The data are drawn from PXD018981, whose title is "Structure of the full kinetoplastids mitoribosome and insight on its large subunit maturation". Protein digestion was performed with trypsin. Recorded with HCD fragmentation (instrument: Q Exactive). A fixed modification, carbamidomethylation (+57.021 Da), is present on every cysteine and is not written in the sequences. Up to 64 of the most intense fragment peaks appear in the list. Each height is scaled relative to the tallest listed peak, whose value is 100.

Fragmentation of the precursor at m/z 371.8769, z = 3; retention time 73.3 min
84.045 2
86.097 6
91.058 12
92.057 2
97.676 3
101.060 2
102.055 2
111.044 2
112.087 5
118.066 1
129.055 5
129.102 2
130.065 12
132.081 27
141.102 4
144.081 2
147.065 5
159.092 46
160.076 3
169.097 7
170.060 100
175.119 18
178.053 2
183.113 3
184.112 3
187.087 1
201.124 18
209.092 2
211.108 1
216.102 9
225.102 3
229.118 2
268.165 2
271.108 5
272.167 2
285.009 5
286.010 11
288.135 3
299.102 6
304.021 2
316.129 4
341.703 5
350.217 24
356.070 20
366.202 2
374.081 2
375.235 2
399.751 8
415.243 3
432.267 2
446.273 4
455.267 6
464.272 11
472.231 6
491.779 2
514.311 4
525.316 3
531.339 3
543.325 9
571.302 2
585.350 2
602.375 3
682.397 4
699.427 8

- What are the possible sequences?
  WEVPAVTRR
Assignment confidence: 0.99

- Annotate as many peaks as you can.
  {"immonium W": 159.09, "y6^2+": 350.22, "y1": 175.12, "y8^2+": 464.27, "y7^2+": 399.75, "y6": 699.43, "y8-H2O^2+": 455.27, "immonium R-NH3": 112.09, "y6-NH3^2+": 341.70, "y6-NH3": 682.40, "y4-NH3": 514.31, "b2": 316.13, "a2": 288.14, "y5": 602.38, "y3-NH3": 415.24, "internal-PAVTR": 525.32, "y4": 531.34, "y5-NH3": 585.35, "precursor-NH3^3+": 366.20, "y3": 432.27, "immonium E": 102.06, "immonium E-H2O": 84.05, "internal-VPA": 268.17}

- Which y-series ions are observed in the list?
  y1, y3, y4, y5, y6, y7 and y8.

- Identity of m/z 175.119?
  The signal at m/z 175.119 corresponds to y1, namely the last residue (R), charge 1+.